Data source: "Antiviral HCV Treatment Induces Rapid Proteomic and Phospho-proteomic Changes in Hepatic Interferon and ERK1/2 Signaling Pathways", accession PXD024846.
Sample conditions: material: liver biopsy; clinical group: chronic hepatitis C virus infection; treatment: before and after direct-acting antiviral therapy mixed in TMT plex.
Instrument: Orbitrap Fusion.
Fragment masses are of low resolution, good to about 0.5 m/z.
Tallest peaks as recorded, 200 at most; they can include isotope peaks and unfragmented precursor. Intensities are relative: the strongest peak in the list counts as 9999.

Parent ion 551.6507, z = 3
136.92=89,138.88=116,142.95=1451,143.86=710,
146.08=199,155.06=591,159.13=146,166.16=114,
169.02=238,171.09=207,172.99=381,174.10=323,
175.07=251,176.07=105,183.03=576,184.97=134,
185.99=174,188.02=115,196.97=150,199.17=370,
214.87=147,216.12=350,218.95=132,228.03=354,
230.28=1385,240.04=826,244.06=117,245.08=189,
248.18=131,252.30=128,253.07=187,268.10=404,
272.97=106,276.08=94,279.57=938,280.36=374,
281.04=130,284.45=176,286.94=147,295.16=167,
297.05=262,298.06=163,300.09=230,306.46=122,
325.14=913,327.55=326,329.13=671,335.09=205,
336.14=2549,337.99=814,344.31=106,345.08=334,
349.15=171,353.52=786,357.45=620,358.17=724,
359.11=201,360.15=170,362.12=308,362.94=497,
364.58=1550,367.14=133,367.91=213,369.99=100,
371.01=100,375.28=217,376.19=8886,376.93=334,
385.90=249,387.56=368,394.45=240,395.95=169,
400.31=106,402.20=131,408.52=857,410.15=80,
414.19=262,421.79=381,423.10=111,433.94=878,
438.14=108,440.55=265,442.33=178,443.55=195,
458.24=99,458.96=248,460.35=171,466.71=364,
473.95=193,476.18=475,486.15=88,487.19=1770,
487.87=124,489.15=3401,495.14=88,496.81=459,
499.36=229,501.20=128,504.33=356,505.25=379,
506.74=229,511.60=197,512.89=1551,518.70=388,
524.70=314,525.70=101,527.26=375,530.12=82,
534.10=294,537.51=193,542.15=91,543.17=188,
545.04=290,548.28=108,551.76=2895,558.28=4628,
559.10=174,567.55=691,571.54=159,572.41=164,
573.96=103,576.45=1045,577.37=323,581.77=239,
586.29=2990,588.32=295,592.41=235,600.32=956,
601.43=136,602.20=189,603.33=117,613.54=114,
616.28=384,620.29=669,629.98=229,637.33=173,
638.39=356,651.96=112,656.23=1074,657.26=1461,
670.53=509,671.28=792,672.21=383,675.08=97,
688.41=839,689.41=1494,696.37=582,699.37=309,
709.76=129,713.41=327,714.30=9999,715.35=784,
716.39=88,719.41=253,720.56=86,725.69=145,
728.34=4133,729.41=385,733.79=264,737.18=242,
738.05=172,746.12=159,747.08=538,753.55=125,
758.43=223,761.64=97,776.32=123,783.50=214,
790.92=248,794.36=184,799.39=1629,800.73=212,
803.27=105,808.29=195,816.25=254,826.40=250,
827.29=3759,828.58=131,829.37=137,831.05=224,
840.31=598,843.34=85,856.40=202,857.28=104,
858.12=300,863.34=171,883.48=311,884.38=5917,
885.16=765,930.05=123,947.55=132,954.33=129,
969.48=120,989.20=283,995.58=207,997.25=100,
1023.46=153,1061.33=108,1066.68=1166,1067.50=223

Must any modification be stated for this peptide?
Yes; a TMT 6/10/11-plex tag on the N-terminus, phosphorylation on S9 and a TMT 6/10/11-plex tag on K11.

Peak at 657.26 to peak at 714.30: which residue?
The observed gap, 57.04, agrees with the residue mass of glycine (G), 57.02.

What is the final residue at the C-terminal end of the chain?
Lysine, symbol K.

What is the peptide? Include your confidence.
[TMT6plex]-QELGGLGIS[Phospho]IK[TMT6plex]
Match confidence: 0.99

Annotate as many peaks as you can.
y1 376.19, y2 489.15, y3 656.23, y5 826.40, b2 487.19, b3 600.32, b4 657.26, b5 714.30, b6 827.29, b7 884.38, y3-H3PO4 558.28, y3-H3PO4^2+ 279.57, y4-H3PO4 671.28, y4-H3PO4^2+ 336.14, y5-H3PO4 728.34, y5-H3PO4^2+ 364.58, b7-H2O^2+ 433.94, y3-H3PO4 isotope 559.10, b3 isotope 601.43, y4-H3PO4 isotope 672.21, b5 isotope 715.35, y5-H3PO4 isotope 729.41

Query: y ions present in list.
y1, y2, y3 and y5.

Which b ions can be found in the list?
b2, b3, b4, b5, b6 and b7.

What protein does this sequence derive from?
Beta-1-syntrophin (SNTB1, Q13884), residues 118 to 128.

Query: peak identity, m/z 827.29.
m/z 827.29 is b6: the first 6 residues (QELGGL), charge 1+.